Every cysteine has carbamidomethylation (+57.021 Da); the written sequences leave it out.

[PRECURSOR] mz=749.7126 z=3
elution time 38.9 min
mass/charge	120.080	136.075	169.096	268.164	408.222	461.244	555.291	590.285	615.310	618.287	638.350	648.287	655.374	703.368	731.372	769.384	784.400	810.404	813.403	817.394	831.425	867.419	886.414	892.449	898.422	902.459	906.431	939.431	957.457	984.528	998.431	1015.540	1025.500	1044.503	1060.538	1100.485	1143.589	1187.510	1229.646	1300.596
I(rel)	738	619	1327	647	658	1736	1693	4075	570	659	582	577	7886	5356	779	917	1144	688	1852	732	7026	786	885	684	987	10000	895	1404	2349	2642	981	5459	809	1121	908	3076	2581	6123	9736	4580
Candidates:
1) GAGAVTASPSSAFQLAQLEAQSR (prob. 90%)
Mods: none
Error: -5.8 ppm
Bonds covered: 10 of 22
Order not shown by the fragments: G1-S8, P9-S11, A20-R23
Labelled peaks: imm F (120.080) | y4 (461.244) | y5 (590.285) | b8 (615.310) | int(PSSAFQ) (618.287) | y6 (703.368) | y7-H2O (813.403) | y7 (831.425) | b11 (886.414) | y8 (902.459) | b12-H2O (939.431) | b12 (957.457) | y9 (1015.540) | y10 (1143.589)
Probably mixed in: VVLSSDEDVFGGFK [z=2] - y4 (408.222) | y5 (555.291) | y7 (769.384) | y8 (898.422) | y10 (1100.485) | y11 (1187.510) | y12 (1300.596)

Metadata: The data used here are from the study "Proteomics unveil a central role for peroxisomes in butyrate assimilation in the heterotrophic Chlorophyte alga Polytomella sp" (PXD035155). Sample organism: Polytomella sp. SAG 198.80. Proteins were cut into peptides with trypsin. The mass spectrometer was Q Exactive HF.